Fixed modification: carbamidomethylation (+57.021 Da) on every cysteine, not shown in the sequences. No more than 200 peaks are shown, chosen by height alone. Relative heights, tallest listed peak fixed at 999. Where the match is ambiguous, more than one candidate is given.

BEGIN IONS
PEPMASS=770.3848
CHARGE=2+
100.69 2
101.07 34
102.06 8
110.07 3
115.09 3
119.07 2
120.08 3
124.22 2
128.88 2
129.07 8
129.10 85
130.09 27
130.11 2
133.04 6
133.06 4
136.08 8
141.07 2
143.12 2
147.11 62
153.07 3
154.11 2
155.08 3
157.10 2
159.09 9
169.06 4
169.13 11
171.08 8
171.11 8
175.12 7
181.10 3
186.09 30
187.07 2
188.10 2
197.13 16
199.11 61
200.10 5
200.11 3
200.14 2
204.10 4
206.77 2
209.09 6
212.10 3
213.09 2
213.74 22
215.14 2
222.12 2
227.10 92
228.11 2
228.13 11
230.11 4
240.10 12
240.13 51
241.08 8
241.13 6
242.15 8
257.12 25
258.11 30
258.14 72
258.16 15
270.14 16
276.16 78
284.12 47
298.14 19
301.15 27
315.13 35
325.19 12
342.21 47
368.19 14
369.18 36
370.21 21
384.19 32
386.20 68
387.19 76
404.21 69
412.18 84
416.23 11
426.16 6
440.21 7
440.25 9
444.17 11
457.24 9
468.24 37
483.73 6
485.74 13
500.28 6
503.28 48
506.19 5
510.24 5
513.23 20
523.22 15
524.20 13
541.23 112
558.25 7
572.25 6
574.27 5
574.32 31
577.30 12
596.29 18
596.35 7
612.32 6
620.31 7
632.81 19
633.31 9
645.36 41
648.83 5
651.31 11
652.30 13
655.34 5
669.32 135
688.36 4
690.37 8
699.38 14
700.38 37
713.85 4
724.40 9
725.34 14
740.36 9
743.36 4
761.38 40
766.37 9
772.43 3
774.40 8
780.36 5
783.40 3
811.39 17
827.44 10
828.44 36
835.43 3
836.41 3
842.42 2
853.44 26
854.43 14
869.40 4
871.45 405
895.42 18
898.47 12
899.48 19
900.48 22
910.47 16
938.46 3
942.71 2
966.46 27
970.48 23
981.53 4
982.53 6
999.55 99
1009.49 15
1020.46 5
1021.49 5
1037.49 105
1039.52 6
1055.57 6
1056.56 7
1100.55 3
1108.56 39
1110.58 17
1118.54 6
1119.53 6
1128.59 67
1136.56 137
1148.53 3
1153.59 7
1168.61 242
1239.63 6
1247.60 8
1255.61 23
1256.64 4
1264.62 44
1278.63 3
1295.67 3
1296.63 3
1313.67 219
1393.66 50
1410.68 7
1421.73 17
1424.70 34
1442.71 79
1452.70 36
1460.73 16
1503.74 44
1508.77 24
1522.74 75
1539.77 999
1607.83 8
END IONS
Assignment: PEGQEKPEAAVQEK (prob. 99%)
Elemental formula: C65H106N18O25; Theoretical neutral mass: 1538.7577 Da; Precursor mass error: -1.7 ppm; Termini: one end was not made by the enzyme
Peak annotations:
mz,ion
101.07,imm Q
102.06,imm E
129.10,y1-H2O
130.09,y1-NH3
130.11,y1-H2O M+1
143.12,int. AV-CO
147.11,y1
169.06,int. EG-H2O
171.11,int. AV
186.09,int. GQ
187.07,int. EG
199.11,a2
200.11,a2 M+1
209.09,b2-H2O
227.10,b2
228.11,b2 M+1
228.13,int. VQ
230.11,int. QE-CO
240.10,int. QE-H2O
242.15,int. AAV
258.11,int. QE
258.14,y2-H2O
276.16,y2
284.12,b3
298.14,int. PEA
315.13,int. EGQ
369.18,int. PEAA
370.21,int. AAVQ
384.19,a4
386.20,y3-H2O
387.19,y3-NH3
404.21,y3
412.18,b4
444.17,int. EGQE
468.24,int. PEAAV
483.73,b9++
500.28,y9++
503.28,y4
510.24,b10-H2O++
513.23,a5
523.22,b5-H2O
524.20,b5-NH3
541.23,b5
574.32,y5
620.31,y11-NH3++
632.81,b12++
645.36,y6
648.83,y12-NH3++
651.31,b6-H2O
652.30,b6-NH3
669.32,b6
761.38,precursor-H2O++
766.37,b7
774.40,y7
853.44,y8-H2O
854.43,y8-NH3
871.45,y8
895.42,b8
938.46,a9
966.46,b9
981.53,y9-H2O
982.53,y9-NH3
999.55,y9
1009.49,a10
1020.46,b10-NH3
1037.49,b10
1108.56,a11
1110.58,y10-H2O
1118.54,b11-H2O
1119.53,b11-NH3
1128.59,y10
1136.56,b11
1239.63,y11-NH3
1247.60,b12-NH3
1256.64,y11
1264.62,b12
1295.67,y12-H2O
1313.67,y12
1393.66,b13
1424.70,y13-H2O
1442.71,y13
1539.77,precursor

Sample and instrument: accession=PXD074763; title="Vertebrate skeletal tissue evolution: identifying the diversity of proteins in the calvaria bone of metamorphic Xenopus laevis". Taxon: Xenopus laevis. The study characterises the protein composition of calvaria (frontoparietal) bone from metamorphic Xenopus laevis tadpoles, to compare variation between sister proteins produced by gene duplication. Bone matrix proteins were extracted sequentially with guanidine (E1) and then EDTA (E2) and analysed by shotgun proteomics. Sample details: material: calvaria bone (frontoparietal); time: stage NF60 (metamorphic tadpole). Proteins were proteolysed with trypsin. MS/MS acquired on Q Exactive HF-X. Fragment m/z values are singly charged equivalents where a charge could be assigned, and as recorded otherwise.